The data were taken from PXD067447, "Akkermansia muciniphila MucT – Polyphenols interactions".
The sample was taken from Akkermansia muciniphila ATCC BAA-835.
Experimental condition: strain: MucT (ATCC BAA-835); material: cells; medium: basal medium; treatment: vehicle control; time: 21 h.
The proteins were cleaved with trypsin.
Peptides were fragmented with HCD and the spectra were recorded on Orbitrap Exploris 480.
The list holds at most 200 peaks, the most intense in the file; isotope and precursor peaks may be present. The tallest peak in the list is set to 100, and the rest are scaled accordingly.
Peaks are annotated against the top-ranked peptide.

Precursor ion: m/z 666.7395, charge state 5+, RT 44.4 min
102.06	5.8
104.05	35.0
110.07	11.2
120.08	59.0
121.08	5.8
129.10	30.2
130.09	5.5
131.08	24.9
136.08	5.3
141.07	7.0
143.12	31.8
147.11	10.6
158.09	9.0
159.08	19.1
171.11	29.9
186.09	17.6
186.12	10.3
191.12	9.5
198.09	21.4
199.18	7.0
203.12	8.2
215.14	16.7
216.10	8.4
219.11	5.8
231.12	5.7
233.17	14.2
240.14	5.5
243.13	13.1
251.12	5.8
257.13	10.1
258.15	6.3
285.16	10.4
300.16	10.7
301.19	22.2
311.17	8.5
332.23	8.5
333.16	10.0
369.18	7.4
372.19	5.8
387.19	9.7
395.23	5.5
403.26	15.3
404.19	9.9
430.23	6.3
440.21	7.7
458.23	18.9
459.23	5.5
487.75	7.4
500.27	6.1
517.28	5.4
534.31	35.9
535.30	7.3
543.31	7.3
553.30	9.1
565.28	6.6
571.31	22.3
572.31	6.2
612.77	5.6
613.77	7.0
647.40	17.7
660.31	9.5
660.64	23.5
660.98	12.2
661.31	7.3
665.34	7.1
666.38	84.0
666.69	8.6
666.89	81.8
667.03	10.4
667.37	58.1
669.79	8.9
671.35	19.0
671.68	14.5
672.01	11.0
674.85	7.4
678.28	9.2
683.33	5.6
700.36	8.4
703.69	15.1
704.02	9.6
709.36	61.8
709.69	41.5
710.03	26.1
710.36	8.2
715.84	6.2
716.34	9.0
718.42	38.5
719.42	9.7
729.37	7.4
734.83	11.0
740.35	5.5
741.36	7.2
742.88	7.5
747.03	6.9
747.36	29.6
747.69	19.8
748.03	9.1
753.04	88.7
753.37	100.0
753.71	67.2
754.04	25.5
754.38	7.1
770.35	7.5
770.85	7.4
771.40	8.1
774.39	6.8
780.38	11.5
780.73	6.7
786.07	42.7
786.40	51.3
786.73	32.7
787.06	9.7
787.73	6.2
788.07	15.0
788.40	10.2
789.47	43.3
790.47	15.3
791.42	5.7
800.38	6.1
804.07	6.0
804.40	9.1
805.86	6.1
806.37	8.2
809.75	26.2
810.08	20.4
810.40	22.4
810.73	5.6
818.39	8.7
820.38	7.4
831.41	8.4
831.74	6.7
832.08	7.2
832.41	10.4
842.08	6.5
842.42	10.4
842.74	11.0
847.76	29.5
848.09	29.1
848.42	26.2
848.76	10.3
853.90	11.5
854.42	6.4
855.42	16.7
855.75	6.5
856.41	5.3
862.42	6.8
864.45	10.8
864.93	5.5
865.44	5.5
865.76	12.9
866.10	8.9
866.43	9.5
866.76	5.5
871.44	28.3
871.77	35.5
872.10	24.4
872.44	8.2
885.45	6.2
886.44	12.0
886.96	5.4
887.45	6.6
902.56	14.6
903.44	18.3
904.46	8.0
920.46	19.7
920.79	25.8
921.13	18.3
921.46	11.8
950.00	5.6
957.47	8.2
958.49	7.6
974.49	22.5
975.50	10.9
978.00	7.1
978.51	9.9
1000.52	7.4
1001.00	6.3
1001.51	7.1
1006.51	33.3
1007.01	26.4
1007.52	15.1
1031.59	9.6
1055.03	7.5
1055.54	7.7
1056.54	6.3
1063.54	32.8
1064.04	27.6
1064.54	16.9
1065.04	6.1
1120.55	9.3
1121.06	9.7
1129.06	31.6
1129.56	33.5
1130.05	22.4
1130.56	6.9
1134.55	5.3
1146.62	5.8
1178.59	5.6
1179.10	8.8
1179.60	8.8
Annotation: 147.11 y1+ | 332.23 y3+ | 403.26 y4+ | 534.31 y5+ | 647.40 y6+ | 718.42 y7+ | 789.47 y8+ | 902.56 y9+ | 1031.59 y10+ | 1146.62 y11+ | 742.88 y14++ | 800.38 y15++ | 864.45 y16++ | 978.00 y19++ | 1006.51 y20++ | 671.35 y20+++ | 1063.54 y21++ | 709.36 y21+++ | 1129.06 y22++ | 753.04 y22+++ | 1178.59 y23++ | 786.07 y23+++ | 809.75 y24+++ | 847.76 y25+++ | 871.44 y26+++ | 920.46 y27+++ | 159.08 b2+ | 216.10 b3+ | 458.23 b5+ | 571.31 b6+ | 974.49 b10+ | 129.10 y1-H2O+ | 130.09 y1-NH3+ | 517.28 y5-NH3+ | 1055.03 y21-NH3++ | 1120.55 y22-NH3++ | 141.07 b2-H2O+ | 198.09 b3-H2O+ | 311.17 b4-H2O+ | 440.21 b5-H2O+ | 553.30 b6-H2O+ | 700.36 b7-H2O+ | 771.40 b8-H2O+ | 885.45 b9-H2O+ | 886.44 b9-NH3+ | 957.47 b10-NH3+ | 131.08 a2+ | 430.23 a5+ | 543.31 a6+ | 143.12 int. GL-CO | 158.09 int. AN-CO | 171.11 int. GL | 186.09 int. AN | 186.12 int. GK | 191.12 int. FA-CO | 203.12 int. VM-CO | 215.14 int. LE-CO | 219.11 int. FA | 231.12 int. VM | 240.14 int. SGL-H2O | 243.13 int. LE | 257.13 int. ANA | 258.15 int. SGL | 285.16 int. NAV | 300.16 int. GLE | 333.16 int. FAN | 387.19 int. SGLE | 404.19 int. FANA | 102.06 imm E | 104.05 imm M | 110.07 imm H | 120.08 imm F | 121.08 imm F M+1 | 459.23 b5+ M+1 | 572.31 b6+ M+1 | 671.68 y20+++ M+1 | 709.69 y21+++ M+1 | 710.03 y21+++ M+2 | 710.36 y21+++ M+3 | 719.42 y7+ M+1 | 753.37 y22+++ M+1 | 753.71 y22+++ M+2 | 754.04 y22+++ M+3 | 786.40 y23+++ M+1 | 786.73 y23+++ M+2 | 787.06 y23+++ M+3 | 790.47 y8+ M+1 | 810.08 y24+++ M+1 | 848.09 y25+++ M+1 | 848.42 y25+++ M+2 | 848.76 y25+++ M+3 | 871.77 y26+++ M+1 | 872.10 y26+++ M+2 | 887.45 b9-NH3+ M+1 | 920.79 y27+++ M+1 | 921.13 y27+++ M+2 | 921.46 y27+++ M+3 | 975.50 b10+ M+1 | 978.51 y19++ M+1 | 1007.01 y20++ M+1 | 1055.54 y21-NH3++ M+1 | 1064.04 y21++ M+1 | 1064.54 y21++ M+2 | 1065.04 y21++ M+3 | 1121.06 y22-NH3++ M+1 | 1129.56 y22++ M+1 | 1179.10 y23++ M+1 | 1179.60 y23++ M+2
Assignment: ASGLELFANAVMNGGGLKDHSNDELAAIMAGKK
How sure: high
Precursor error: +2.0 ppm
Intensity explained: 66%
Bonds covered: 25 of 32
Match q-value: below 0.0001
Protein: Peptidase M16 domain protein (Amuc_0576, B2UPD6)
Protein's organism: Akkermansia muciniphila
Measured neutral mass: 3328.661 Da
Residues whose order the peaks leave open: A1-S2, L4-E5, G15-L17, H20-N22, G31-K32